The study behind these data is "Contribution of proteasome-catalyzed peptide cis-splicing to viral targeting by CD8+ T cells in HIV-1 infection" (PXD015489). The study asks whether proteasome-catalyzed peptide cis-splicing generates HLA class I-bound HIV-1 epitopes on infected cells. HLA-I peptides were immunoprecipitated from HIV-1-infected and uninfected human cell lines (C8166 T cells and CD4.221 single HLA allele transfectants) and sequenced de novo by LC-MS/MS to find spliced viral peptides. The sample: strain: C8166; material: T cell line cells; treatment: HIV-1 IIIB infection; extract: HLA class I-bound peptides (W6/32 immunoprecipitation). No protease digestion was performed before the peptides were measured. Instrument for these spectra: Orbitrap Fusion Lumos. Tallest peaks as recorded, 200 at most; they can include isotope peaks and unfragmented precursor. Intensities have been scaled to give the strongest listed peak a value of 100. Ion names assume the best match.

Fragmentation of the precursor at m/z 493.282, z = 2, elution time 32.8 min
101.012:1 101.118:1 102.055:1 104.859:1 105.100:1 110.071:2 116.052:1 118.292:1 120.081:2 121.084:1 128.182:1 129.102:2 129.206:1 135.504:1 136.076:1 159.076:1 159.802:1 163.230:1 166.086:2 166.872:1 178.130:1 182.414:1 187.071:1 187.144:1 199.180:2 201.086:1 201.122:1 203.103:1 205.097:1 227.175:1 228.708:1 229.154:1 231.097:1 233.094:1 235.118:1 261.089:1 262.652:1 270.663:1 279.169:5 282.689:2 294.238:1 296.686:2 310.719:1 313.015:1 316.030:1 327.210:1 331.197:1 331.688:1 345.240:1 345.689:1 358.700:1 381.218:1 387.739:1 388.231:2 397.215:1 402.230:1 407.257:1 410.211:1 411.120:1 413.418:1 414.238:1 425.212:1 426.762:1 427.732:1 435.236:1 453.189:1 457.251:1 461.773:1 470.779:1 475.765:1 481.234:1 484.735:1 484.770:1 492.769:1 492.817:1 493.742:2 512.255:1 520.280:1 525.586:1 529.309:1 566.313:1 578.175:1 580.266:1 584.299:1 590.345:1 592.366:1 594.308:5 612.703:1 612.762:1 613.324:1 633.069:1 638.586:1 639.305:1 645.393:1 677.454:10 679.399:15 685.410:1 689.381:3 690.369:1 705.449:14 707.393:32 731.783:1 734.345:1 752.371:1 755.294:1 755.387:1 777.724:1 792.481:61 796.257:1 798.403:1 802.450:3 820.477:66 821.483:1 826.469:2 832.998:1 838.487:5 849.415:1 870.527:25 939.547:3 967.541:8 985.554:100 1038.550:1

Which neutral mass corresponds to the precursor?
With 1.00728 as the proton mass, (m/z − 1.00728) × 2 = 984.549 Da.

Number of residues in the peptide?
8 residues long.

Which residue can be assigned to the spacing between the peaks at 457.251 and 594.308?
The separation is 137.057, consistent with histidine (H) at residue mass 137.059.

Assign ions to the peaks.
166.086 -> y1 +F, 279.169 -> y2 +I, 529.309 -> y4 +HL, 685.410 -> y5 +R, 407.257 -> y6^2 +K, 870.527 -> y7 +G, 457.251 -> b4, 594.308 -> b5 +H, 707.393 -> b6 +L, 820.477 -> b7 +I, 689.381 -> b6-18, 690.369 -> b6-17, 345.689 -> b6-17^2, 402.230 -> b7-17^2, 566.313 -> a5, 679.399 -> a6, 792.481 -> a7, 484.770 -> parent-17^2, 985.554 -> parent, 110.071 -> immonium H, 120.081 -> immonium F, 121.084 -> immonium F isotope, 821.483 -> b7 isotope

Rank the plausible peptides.
DGKRHLIF (98%)

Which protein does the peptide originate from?
Melanoma-associated antigen B4 (MAGEB4, O15481), residues 231 to 238.

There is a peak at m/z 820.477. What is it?
The ion observed at m/z 820.477 is b7. It represents the first 7 residues (DGKRHLI), charge 1+.